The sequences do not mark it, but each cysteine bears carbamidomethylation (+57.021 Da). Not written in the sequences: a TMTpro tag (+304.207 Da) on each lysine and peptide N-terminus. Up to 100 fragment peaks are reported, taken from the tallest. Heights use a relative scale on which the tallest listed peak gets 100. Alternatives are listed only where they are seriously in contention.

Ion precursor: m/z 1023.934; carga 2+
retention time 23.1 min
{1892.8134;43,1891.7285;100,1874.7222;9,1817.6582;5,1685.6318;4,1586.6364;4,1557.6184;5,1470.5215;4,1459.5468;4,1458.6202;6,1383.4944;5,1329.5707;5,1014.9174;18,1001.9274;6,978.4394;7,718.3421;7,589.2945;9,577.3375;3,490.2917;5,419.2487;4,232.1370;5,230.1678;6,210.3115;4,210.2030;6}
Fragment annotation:
232.1370	y2 +GR
589.2945	y5 +QTQ
718.3421	y6 +E
1383.4944	y11
1470.5215	y12 +S
1557.6184	y13 +S
1685.6318	y15 +GA
419.2487	b2 +GG
490.2917	b3 +A
577.3375	b4 +S
1586.6364	b12
1014.9174	precursor-H2O++
Best match: GGASSSCCEEEQTQGR
Certainty: 0.90
Chemical formula: C71[13C]7H128N24[15N]2O34S2 | Protein match: 18S rRNA aminocarboxypropyltransferase (TSR3, Q9UJK0) | Position in protein: 277-292 | Taxon: Homo sapiens | Order taken from the database: S6-E10, T13-Q14, G15-R16

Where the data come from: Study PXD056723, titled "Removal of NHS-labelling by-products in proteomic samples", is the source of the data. The study covers Homo sapiens and Bos taurus. Experimental condition: strain: Expi293; material: cell line tryptic peptides; treatment: Tris quench. Enzyme used for proteolysis: trypsin. Mass spectrometer: Orbitrap Ascend. Fragmentation method: HCD.